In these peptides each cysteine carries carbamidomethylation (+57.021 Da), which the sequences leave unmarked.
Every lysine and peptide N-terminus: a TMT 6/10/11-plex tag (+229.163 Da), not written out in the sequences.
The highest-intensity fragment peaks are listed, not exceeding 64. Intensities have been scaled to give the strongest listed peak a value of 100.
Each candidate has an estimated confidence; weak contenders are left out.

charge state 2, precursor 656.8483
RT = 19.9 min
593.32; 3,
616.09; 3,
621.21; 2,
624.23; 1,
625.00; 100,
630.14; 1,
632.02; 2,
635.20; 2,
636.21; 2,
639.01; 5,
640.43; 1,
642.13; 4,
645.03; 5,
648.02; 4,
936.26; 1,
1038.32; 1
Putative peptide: M(ox)TYVGVGANR - 60%
Ion assignments: parent-H2O++ 648.02

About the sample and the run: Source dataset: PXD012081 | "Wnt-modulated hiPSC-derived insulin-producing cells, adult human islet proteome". This one is from Homo sapiens. The study tests whether modulating Wnt signalling (WNT3A, WNT4, WNT5A, WNT5B, WNT5A plus WNT5B, or the tankyrase inhibitor G007-LK) helps hiPSC-derived stage 7 insulin-producing cells mature toward adult human islets. Cells from three hiPSC lines at stages S6, S7 day 7, S7 day 14 and Wnt-modulated S7 cells, together with pooled adult human islets, were compared by TMT 11-plex global proteomics. Each LC-MS run is one basic-pH fraction of a multiplexed pool, so each run holds all conditions. The sample: run type: fraction series; material: hiPSC-derived pancreatic endocrine cells and adult pancreatic islets (mixed in TMT pool); extract: basic pH reversed-phase peptide fraction. The enzyme used for digestion was trypsin. Instrument: Orbitrap Fusion; fragmentation: CID. The fragment scans are low resolution (about ±0.5 m/z).